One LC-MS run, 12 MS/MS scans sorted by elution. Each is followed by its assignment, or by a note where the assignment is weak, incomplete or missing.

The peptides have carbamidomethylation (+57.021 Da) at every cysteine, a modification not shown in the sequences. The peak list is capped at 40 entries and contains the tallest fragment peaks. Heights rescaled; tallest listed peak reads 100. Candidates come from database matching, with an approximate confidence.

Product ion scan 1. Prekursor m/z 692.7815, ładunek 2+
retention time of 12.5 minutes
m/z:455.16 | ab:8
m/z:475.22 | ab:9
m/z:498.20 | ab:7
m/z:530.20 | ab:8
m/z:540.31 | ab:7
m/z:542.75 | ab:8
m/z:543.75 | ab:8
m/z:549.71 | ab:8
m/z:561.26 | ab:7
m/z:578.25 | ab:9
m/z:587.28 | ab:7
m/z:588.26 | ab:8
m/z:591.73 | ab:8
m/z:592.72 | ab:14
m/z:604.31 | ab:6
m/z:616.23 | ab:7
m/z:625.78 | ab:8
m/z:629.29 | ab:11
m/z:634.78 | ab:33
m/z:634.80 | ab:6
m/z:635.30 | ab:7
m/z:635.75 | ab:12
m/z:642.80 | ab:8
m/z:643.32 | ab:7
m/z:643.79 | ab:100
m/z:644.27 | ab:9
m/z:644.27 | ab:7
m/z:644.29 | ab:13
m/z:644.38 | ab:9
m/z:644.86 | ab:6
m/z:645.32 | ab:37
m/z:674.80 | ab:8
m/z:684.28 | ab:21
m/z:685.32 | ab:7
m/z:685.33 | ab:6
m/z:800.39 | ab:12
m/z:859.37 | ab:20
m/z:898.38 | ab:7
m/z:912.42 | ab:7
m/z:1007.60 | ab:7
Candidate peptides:
* LSS(+79.97)SASREPY(+79.97)K	0.45
* LSSS(+79.97)ASREPY(+79.97)K	0.45
Explained peaks for the first candidate: 455.16 -> b4 | 592.72 -> y9++ | 616.23 -> y4 | 643.79 -> precursor-H3PO4++ | 684.28 -> precursor-NH3++ | 800.39 -> b8-H3PO4 | 859.37 -> y6 | 898.38 -> b8

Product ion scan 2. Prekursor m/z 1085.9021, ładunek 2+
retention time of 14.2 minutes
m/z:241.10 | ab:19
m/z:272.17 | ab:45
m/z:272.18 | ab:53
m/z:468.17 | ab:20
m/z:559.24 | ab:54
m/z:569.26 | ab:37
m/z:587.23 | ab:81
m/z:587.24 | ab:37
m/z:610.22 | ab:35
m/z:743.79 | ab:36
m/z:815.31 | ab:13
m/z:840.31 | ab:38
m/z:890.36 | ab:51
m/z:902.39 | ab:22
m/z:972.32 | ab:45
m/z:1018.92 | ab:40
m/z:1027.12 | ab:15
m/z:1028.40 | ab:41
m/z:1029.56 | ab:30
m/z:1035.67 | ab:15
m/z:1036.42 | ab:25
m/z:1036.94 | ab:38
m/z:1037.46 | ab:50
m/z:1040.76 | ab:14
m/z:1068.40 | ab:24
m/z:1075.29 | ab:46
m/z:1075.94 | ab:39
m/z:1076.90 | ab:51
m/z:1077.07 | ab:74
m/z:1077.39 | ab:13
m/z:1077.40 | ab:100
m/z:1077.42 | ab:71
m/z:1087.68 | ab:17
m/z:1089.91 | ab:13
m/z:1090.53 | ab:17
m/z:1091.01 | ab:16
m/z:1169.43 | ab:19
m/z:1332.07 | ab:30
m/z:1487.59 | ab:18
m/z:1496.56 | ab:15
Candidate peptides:
* EQEAEPEEQEEDS(+79.97)SSDPR	0.30
* EQEAEPEEQEEDSS(+79.97)SDPR	0.15
* EQEAEPEEQEEDSSS(+79.97)DPR	0.10
Explained peaks for the first candidate: 587.23 -> b5 | 743.79 -> y13-H3PO4++ | 972.32 -> y8 | 1076.90 -> precursor-H2O++ | 1077.39 -> precursor-NH3++ | 1077.40 -> precursor-H2O++ isotope

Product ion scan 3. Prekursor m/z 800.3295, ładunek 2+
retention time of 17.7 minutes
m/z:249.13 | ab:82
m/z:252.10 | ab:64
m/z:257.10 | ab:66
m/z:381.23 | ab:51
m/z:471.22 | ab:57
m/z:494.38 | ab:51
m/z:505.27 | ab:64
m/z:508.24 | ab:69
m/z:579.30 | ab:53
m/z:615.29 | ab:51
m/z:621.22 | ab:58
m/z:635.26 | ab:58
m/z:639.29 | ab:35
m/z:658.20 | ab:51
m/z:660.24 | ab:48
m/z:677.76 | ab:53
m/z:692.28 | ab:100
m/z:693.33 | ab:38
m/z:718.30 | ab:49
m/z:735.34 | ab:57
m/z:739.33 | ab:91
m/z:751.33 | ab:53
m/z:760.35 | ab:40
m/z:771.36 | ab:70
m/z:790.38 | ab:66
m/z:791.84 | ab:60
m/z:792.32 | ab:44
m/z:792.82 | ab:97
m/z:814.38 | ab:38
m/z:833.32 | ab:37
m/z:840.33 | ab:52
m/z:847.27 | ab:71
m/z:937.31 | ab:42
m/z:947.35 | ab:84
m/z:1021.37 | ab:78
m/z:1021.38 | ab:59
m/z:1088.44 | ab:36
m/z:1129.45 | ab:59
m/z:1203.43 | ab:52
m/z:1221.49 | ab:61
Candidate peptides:
* HELQANCY(+79.97)EEVK	0.90
Mods: phosphorylation on Y8
Elemental formula: C64H99N18O26PS
Theoretical neutral mass: 1598.6436 Da
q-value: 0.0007
Explained peaks: 508.24 -> b4 | 579.30 -> b5 | 693.33 -> b6 | 751.33 -> precursor-H3PO4++ | 1021.37 -> y7 | 1203.43 -> y9-NH3

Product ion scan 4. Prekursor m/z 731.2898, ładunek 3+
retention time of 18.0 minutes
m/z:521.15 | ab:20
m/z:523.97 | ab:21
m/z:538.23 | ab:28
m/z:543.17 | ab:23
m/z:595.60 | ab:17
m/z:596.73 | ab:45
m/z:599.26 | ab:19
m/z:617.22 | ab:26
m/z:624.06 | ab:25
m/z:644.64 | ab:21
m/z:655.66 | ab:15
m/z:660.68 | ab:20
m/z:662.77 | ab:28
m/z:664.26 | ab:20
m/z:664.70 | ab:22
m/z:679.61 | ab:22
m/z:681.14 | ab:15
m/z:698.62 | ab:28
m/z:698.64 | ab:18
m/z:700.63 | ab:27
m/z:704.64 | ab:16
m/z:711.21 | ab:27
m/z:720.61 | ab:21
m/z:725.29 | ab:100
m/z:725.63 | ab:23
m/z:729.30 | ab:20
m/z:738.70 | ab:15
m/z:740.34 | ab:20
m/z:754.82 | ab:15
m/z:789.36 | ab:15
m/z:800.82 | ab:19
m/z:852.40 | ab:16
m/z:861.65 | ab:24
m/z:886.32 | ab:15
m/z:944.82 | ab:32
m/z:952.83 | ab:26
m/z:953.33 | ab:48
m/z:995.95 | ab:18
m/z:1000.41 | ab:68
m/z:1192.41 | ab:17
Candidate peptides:
* EYRDY(+79.97)RNDPY(+79.97)EQDIR	0.35
* EY(+79.97)RDYRNDPY(+79.97)EQDIR	0.25
Explained peaks for the first candidate: 596.73 -> b8++ | 698.62 -> precursor-H3PO4+++ | 725.29 -> precursor-H2O+++ | 886.32 -> y6-NH3 | 952.83 -> b13++ | 953.33 -> b13++ isotope | 1000.41 -> y7

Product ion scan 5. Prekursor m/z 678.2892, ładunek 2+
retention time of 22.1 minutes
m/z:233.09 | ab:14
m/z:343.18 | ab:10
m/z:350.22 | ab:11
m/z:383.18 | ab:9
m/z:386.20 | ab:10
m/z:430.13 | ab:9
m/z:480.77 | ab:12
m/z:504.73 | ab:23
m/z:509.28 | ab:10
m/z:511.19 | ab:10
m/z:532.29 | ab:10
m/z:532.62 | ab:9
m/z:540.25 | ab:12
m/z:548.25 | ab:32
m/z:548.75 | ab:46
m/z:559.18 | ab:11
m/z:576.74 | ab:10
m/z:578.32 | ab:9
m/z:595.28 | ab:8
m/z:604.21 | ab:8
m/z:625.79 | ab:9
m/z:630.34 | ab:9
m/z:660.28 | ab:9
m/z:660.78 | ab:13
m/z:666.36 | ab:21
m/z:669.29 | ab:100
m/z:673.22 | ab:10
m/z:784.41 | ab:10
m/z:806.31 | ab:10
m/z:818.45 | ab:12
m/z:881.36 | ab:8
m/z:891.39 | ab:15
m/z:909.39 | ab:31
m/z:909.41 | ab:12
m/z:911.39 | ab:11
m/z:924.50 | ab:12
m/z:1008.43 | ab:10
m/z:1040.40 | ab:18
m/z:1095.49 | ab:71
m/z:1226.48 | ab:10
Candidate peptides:
* EMSVY(+79.97)EAYRK	0.90
Mods: phosphorylation on Y5
Elemental formula: C56H87N14O21PS
Theoretical neutral mass: 1354.5629 Da
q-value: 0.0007
Explained peaks: 504.73 -> y7++ | 548.25 -> y8++ | 559.18 -> int(SVY(+79.97)E) | 666.36 -> y5 | 669.29 -> precursor-H2O++ | 909.39 -> y6 | 1095.49 -> y8

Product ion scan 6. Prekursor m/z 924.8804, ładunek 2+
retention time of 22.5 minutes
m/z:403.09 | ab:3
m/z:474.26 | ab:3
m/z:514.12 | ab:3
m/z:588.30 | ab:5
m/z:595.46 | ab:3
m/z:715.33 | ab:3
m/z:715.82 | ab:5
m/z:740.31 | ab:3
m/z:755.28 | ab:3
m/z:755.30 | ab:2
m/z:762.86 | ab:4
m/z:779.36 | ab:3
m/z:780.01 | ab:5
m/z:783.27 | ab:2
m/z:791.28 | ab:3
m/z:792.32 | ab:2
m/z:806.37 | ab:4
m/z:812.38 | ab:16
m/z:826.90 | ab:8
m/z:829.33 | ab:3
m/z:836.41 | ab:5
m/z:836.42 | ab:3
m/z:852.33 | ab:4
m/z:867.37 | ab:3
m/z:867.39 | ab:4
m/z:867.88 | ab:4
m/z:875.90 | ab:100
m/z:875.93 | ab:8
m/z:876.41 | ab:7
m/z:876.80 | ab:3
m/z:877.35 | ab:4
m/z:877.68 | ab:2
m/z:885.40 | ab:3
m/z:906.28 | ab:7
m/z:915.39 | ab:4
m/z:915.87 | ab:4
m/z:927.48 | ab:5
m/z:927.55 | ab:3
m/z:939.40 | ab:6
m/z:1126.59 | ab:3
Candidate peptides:
* AS(+79.97)GNY(+79.97)ATVISHNPETK	0.45
* ASGNY(+79.97)AT(+79.97)VISHNPETK	0.15
Explained peaks for the first candidate: 474.26 -> y4 | 588.30 -> y5 | 812.38 -> y7 | 875.90 -> precursor-H3PO4++ | 906.28 -> b8-H2O | 915.87 -> precursor-H2O++ | 939.40 -> b9-H3PO4

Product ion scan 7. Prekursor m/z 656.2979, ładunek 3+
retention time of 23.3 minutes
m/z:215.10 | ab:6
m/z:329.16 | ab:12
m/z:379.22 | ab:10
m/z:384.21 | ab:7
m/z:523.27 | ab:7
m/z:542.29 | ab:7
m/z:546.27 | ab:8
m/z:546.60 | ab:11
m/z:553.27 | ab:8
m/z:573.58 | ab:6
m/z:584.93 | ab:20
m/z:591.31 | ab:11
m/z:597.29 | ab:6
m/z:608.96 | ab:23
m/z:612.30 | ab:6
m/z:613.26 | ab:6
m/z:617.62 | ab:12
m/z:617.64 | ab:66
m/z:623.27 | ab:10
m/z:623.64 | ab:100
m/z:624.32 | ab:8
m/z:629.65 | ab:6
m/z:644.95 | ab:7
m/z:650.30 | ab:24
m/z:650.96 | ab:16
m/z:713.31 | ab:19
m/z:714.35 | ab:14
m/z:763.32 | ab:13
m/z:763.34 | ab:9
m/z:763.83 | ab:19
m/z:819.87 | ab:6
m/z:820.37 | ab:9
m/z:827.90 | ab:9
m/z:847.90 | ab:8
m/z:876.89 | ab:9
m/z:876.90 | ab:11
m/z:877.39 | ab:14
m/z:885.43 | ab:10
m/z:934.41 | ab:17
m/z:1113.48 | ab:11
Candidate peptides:
* VDNLTY(+79.97)RTS(+79.97)PDTLRR	0.55
* VDNLTYRT(+79.97)S(+79.97)PDTLRR	0.10
* VDNLT(+79.97)YRTS(+79.97)PDTLRR	0.05
* VDNLTY(+79.97)RT(+79.97)SPDTLRR	0.05
Explained peaks for the first candidate: 379.22 -> y6++ | 584.93 -> y13+++ | 623.27 -> y14+++ | 623.64 -> precursor-H3PO4+++ | 650.30 -> precursor-H2O+++ | 713.31 -> b12-H3PO4++ | 714.35 -> y11-H3PO4++ | 763.34 -> y11++ | 819.87 -> y12++ | 820.37 -> y12++ isotope | 827.90 -> y13-H3PO4++ | 847.90 -> b14-H3PO4++ | 876.90 -> y13++ | 885.43 -> y14-H3PO4++ | 934.41 -> y14++

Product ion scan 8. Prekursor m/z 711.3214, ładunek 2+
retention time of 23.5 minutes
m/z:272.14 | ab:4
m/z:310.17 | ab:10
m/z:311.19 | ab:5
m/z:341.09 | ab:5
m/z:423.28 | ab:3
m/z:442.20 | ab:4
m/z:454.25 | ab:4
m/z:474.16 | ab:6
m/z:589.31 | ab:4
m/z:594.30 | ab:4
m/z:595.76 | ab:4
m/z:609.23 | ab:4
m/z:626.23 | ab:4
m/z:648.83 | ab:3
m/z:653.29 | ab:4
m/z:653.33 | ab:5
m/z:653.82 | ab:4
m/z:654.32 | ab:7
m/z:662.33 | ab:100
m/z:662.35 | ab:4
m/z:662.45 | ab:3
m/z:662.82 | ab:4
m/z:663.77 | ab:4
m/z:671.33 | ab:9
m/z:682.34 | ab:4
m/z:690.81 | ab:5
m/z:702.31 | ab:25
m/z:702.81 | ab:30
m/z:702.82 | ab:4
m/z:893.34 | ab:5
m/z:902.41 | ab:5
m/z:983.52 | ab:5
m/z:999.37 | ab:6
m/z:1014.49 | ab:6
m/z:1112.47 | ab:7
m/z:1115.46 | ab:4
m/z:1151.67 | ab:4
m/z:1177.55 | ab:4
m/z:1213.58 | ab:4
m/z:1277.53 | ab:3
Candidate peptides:
* RDS(+79.97)LTGSSDLYK	0.65
* RDSLTGSS(+79.97)DLYK	0.15
* RDSLTGS(+79.97)SDLYK	0.10
* RDSLT(+79.97)GSSDLYK	0.05
Explained peaks for the first candidate: 272.14 -> b2 | 310.17 -> y2 | 454.25 -> b4-H3PO4 | 662.33 -> precursor-H3PO4++ | 702.31 -> precursor-H2O++ | 702.81 -> precursor-NH3++ | 983.52 -> y9 | 999.37 -> b9 | 1014.49 -> b10-H3PO4 | 1112.47 -> b10 | 1177.55 -> b11-H3PO4

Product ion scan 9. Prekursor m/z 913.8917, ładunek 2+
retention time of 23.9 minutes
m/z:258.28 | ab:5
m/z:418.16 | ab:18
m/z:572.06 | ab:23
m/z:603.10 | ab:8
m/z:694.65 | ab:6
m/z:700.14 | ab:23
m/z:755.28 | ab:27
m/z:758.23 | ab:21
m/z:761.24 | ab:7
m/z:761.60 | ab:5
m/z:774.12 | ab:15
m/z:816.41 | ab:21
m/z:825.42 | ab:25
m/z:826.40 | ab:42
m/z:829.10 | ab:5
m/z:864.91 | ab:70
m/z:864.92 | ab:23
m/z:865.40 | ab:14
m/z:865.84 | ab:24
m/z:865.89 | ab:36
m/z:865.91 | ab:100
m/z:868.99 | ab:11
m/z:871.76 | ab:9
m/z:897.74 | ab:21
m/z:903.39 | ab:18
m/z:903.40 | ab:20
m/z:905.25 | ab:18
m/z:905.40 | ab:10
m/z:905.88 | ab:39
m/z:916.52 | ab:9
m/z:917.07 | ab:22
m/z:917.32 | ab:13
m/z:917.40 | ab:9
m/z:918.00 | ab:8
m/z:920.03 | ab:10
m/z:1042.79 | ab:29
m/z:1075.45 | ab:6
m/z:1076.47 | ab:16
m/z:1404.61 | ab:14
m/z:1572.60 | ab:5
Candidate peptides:
* RVS(+79.97)ISEGDDKIEY(+79.97)R	0.80
* RVSIS(+79.97)EGDDKIEY(+79.97)R	0.05
Explained peaks for the first candidate: 418.16 -> y2 | 826.40 -> b8-H3PO4 | 864.91 -> precursor-H3PO4++ | 903.40 -> y6 | 1075.45 -> y8 | 1404.61 -> y11

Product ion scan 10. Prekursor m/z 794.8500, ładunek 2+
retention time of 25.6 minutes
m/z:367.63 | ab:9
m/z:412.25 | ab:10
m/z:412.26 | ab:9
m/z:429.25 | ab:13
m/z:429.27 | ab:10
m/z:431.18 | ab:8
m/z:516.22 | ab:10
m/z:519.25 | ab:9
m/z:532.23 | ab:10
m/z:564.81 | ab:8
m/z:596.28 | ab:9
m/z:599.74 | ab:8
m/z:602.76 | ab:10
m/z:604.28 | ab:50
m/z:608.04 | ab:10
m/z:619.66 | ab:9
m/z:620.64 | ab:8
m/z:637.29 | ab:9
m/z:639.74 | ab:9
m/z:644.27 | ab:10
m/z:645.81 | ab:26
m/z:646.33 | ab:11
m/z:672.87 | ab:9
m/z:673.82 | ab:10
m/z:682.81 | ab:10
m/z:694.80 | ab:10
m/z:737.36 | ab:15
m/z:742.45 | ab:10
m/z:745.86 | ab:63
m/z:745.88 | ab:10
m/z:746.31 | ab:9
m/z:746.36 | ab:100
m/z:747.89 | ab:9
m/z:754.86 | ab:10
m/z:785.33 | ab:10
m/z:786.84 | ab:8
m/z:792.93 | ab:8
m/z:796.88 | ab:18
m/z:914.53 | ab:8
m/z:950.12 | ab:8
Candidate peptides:
* SLT(+79.97)PALCRT(+79.97)PANK	0.90
Mods: phosphorylation on T3 and phosphorylation on T9
Elemental formula: C60H107N19O25P2S
Theoretical neutral mass: 1587.6881 Da
Explained peaks: 429.25 -> y4 | 532.23 -> b5-H2O | 604.28 -> y10++ | 645.81 -> y11-H3PO4++ | 694.80 -> y11++ | 745.86 -> precursor-H3PO4++ | 746.36 -> precursor-H3PO4++ isotope

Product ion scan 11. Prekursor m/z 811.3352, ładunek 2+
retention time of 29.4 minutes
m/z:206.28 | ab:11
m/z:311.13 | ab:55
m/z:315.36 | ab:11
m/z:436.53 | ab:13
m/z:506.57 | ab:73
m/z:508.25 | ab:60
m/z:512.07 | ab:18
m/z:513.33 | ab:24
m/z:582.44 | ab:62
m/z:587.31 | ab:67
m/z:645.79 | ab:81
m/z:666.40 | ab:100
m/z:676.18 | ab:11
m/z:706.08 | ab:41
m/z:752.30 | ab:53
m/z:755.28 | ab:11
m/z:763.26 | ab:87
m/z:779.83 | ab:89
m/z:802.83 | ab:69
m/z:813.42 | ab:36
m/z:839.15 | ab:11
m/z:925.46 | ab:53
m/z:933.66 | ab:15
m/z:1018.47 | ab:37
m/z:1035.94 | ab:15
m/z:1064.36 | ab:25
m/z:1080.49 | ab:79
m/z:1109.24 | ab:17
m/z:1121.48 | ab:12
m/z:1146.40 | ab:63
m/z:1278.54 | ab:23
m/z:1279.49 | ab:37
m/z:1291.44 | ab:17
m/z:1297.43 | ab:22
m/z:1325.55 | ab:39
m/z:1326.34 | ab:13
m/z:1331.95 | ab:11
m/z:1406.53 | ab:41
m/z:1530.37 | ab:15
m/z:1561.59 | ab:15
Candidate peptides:
* KSEIEY(+79.97)Y(+79.97)AM(+15.99)LAK	0.90
Mods: phosphorylation on Y6, phosphorylation on Y7 and oxidation on M9
Elemental formula: C66H106N14O27P2S
Theoretical neutral mass: 1620.6548 Da
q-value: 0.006
Explained peaks: 587.31 -> b5 | 802.83 -> precursor-NH3++ | 1146.40 -> y8-H2O | 1291.44 -> b9 | 1406.53 -> y10

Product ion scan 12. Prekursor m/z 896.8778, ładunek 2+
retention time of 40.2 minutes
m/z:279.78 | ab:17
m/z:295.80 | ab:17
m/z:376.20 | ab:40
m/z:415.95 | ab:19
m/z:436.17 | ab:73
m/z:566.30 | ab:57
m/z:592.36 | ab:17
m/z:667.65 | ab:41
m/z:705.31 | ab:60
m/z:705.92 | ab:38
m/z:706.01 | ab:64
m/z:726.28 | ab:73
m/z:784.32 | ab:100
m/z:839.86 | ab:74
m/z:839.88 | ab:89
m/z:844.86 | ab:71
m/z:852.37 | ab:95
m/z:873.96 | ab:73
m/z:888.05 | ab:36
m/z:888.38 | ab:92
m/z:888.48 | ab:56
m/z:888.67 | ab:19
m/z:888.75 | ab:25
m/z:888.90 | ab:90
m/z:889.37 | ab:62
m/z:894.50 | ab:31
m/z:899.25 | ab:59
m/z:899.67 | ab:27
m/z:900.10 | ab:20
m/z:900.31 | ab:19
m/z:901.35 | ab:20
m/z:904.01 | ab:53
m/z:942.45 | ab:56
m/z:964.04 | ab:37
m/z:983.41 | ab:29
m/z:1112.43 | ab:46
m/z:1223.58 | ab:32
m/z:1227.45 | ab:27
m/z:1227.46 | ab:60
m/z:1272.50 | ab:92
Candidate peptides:
* DLISHDEMFSDIY(+79.97)K	0.80
* DLISHDEMFS(+79.97)DIYK	0.10
Explained peaks for the first candidate: 566.30 -> b5 | 726.28 -> y11++ | 888.38 -> precursor-NH3++ | 983.41 -> y7 | 1112.43 -> y8 | 1227.46 -> y9 | 1272.50 -> b11-H2O

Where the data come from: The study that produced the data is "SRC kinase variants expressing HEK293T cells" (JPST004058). Organism(s): Homo sapiens. Recorded for this sample: strain: HEK293T; material: cell lysate; extract: TiO2 phosphopeptide enrichment. Digestion of the proteins employed trypsin.